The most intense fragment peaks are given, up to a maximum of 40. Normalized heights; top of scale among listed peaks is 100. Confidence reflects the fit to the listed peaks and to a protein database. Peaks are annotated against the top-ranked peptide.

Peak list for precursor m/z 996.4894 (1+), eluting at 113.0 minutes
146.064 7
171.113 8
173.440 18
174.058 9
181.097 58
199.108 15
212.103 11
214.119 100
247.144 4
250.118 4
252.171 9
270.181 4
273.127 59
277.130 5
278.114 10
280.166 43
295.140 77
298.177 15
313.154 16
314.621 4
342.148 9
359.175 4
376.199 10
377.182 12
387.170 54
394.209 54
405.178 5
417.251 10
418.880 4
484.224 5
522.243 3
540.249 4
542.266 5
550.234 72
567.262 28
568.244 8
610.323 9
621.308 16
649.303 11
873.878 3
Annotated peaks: 313.154: y2 +FF, 610.323: y5 +PTV, 174.058: b1 +(ac)-M, 273.127: b2 +V, 387.170: b3 +N, 484.224: b4 +P, 567.262: b5-H2O, 568.244: b5-NH3, 146.064: a1, 359.175: a3, 280.166: int. PTV-H2O, 298.177: int. PTV
Candidate: (ac)-MVNPTVFF - confident, 99%
Calculated monoisotopic mass: 995.4786 Da | Error: +3.5 ppm

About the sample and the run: The sample was obtained from Homo sapiens. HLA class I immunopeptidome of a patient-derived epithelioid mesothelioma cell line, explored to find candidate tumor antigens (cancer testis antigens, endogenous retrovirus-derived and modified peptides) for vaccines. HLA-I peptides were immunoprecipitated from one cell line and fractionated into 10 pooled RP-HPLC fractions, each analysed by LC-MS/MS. Protease treatment was omitted before the peptides were measured. Instrument = Orbitrap Fusion.